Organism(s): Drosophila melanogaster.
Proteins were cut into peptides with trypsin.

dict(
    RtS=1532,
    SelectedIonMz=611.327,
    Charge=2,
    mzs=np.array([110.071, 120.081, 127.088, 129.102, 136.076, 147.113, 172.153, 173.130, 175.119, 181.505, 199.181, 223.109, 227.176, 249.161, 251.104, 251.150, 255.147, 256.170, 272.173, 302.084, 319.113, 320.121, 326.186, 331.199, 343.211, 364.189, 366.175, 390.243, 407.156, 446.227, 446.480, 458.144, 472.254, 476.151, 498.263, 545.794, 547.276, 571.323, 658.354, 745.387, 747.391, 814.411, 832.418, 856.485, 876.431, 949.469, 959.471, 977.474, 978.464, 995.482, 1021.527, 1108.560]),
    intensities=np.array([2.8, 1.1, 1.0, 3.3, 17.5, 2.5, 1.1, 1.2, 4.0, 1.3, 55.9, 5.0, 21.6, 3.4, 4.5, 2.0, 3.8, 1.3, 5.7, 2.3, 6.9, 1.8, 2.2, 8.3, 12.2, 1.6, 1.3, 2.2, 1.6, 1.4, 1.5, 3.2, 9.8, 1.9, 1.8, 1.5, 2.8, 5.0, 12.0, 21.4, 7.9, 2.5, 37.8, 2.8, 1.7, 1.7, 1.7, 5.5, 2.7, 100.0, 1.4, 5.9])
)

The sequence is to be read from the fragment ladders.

The precursor's neutral mass is 1220.639 Da, given m/z 611.327 and charge 2+.

y fragments, read from the C-terminus, starting with one water and one proton (19.018):
y1 175.119: +156.101 = R
y2 272.173: +97.054 = P
y3 343.211: +71.038 = A
y4 472.254: +129.043 = E
y5 571.323: +99.069 = V
y6 658.354: +87.031 = S
y7 745.387: +87.033 = S
y8 832.418: +87.031 = S
y9 995.482: +163.064 = Y
y10 1108.560: +113.078 = L/I
The last y ion falls 113.09 short of MH+, which corresponds to L/I

From the N-terminus, the b series, with one proton (1.007) as its origin:
b2 227.176: +226.169 = a gap consistent with L/I + L/I
b3 390.243: +163.067 = Y

The spectrum is assigned to IIYSSSVEAPR, calculated mass 1220.640 Da. The mass differences alone cannot distinguish L from I.

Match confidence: 0.99
Ions assigned:
* 175.12 = y1
* 272.17 = y2
* 343.21 = y3
* 472.25 = y4
* 571.32 = y5
* 658.35 = y6
* 745.39 = y7
* 832.42 = y8
* 995.48 = y9
* 1108.56 = y10
* 227.18 = b2
* 390.24 = b3
* 255.15 = y2-NH3
* 326.19 = y3-NH3
* 364.19 = y7-H2O(2+)
* 814.41 = y8-H2O
* 977.47 = y9-H2O
* 978.46 = y9-NH3
* 199.18 = a2
* 223.11 = internal-YS-CO
* 251.10 = internal-YS
* 136.08 = imm Y